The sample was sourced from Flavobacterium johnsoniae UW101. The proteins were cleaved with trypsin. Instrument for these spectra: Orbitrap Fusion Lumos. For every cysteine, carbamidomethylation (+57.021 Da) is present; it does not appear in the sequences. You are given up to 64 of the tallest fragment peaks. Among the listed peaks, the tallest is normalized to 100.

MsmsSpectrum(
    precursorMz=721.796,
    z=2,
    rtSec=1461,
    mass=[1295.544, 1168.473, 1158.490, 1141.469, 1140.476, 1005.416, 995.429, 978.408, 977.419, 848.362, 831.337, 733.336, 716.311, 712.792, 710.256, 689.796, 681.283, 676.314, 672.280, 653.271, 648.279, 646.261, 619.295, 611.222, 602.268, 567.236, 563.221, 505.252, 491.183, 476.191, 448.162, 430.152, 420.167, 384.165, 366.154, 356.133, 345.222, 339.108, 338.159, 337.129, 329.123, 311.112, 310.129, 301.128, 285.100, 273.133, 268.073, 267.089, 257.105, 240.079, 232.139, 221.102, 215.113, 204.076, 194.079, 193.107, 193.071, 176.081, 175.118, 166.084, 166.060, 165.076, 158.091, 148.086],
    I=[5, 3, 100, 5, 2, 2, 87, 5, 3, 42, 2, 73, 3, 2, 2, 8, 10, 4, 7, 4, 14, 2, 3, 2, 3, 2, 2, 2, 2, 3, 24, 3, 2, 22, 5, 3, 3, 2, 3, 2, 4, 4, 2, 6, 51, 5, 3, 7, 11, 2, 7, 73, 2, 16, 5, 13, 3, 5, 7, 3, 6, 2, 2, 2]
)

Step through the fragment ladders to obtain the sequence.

Charge 2+ and m/z 721.796 put the neutral mass of the precursor at 1441.577 Da.

y ladder as read from the C-terminus, with water plus a proton (19.018) as the base:
y1 175.118: +156.100 = R
y2 232.139: +57.021 = G
y3 345.222: +113.083 = L/I
y4 505.252: +160.030 = C(+57.02)
y5 619.295: +114.043 = N
y6 676.314: +57.019 = G
y7 733.336: +57.022 = G
y8 848.362: +115.026 = D
y9 995.429: +147.067 = F
y10 1158.490: +163.061 = Y
y11 1295.544: +137.054 = H
What remains between the final y ion and the whole peptide (MH+)? 147.04 = M(+15.99)

Reading from the N-terminal end, the b series starts at a proton (1.007):
b2 285.100: +284.093 = tentatively H + M(+15.99), order unknown
b3 448.162: +163.062 = Y
b5 710.256: +262.094 = tentatively D + F, or M + M, order unknown

Peptide match M[Oxidation]HYFDGGNCIGR; calc. mass 1441.587 Da. The ladders do not distinguish L from I.

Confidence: secure, 99%
Identified fragments: y1-NH3 158.091; y1 175.118; y2-NH3 215.113; b2-CH4SO 221.102; y2 232.139; a2 257.105; b2-H2O 267.089; HY-CO internal 273.133; b2 285.100; HY internal 301.128; y3 345.222; b3-CH4SO 384.165; a3 420.167; b3-H2O 430.152; b3 448.162; y4 505.252; HYFD internal 563.221; y5-NH3 602.268; y5 619.295; b5-CH4SO 646.261; y11++ 648.279; y6 676.314; p-CH4SO++ 689.796; b5 710.256; p-H2O++ 712.792; y7-NH3 716.311; y7 733.336; y8-NH3 831.337; y8 848.362; y9-H2O 977.419; y9-NH3 978.408; y9 995.429; y10-H2O 1140.476; y10-NH3 1141.469; y10 1158.490; y11 1295.544